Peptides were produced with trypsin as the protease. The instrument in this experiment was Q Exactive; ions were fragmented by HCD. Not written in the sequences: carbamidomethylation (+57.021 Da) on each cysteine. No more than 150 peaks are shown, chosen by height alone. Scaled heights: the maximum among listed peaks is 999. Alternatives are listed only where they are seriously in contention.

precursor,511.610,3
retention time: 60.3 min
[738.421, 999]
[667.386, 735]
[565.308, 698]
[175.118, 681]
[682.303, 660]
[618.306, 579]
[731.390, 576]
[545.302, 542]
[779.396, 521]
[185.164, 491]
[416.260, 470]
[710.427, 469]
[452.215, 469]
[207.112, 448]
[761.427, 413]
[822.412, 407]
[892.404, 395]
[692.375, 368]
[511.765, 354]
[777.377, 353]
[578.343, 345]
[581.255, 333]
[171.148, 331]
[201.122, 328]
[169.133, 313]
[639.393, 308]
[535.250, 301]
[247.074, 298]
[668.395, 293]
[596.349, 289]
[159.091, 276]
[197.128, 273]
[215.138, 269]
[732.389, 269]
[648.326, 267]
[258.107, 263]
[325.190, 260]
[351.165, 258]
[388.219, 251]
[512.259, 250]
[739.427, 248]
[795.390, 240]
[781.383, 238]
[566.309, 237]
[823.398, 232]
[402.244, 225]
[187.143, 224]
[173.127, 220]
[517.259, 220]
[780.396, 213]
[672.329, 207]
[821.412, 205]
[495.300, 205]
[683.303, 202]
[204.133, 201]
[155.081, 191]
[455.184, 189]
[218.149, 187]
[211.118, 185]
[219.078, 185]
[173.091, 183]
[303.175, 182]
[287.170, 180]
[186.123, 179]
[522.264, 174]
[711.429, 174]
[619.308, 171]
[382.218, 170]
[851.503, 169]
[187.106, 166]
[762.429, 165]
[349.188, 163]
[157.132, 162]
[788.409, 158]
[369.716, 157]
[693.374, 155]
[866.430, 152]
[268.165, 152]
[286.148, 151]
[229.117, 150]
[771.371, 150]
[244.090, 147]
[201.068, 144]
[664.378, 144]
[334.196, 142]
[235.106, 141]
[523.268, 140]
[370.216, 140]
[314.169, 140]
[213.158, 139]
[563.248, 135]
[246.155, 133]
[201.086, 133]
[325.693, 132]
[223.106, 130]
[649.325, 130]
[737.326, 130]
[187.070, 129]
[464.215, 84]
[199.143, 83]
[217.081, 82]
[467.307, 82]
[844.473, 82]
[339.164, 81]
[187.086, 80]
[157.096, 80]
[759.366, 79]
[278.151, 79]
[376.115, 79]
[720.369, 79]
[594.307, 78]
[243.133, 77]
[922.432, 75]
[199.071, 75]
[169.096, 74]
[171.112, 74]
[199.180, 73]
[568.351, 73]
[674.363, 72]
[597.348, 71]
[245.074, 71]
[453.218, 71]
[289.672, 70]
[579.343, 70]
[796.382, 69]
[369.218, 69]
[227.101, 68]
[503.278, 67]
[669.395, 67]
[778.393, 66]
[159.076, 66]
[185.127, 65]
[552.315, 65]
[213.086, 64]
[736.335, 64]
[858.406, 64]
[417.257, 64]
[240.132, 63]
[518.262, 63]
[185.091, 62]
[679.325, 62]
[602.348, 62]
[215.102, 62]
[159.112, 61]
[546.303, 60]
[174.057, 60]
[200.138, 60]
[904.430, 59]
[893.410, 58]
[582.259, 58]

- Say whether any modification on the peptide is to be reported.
  Modified: yes (oxidation on M13).

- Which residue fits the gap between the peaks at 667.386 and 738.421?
  The gap is 71.035, which matches alanine (A), residue mass 71.037.

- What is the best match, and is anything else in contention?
  ARPGLTAALTETM[Oxidation]GK (confidence 99%)

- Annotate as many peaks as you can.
  738.421,b8
667.386,b7
682.303,y6
618.306,y6-CH4SO
731.390,y14++
710.427,a8
452.215,y4
777.377,y7-H2O
578.343,b6-H2O
581.255,y5
639.393,a7
668.395,b7 isotope
596.349,b6
325.190,b7-H2O++
351.165,y3
388.219,y4-CH4SO
739.427,b8 isotope
795.390,y7
517.259,y5-CH4SO
495.300,b5
683.303,y6 isotope
204.133,y2
211.118,b2-NH3
287.170,y3-CH4SO
186.123,y2-H2O
711.429,a8 isotope
619.308,y6-CH4SO isotope
382.218,b4
851.503,b9
187.106,y2-NH3
369.716,b8++
866.430,y8
268.165,int PGL
334.196,b7++
370.216,b8++ isotope
563.248,y5-H2O
325.693,b7-H2O++ isotope
467.307,a5
568.351,a6
597.348,b6 isotope
453.218,y4 isotope
289.672,b6-H2O++
579.343,b6-H2O isotope
669.395,b7 2nd isotope
417.257,b9-H2O++
518.262,y5-CH4SO isotope
582.259,y5 isotope

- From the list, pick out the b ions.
  b4, b5, b6, b7, b8 and b9.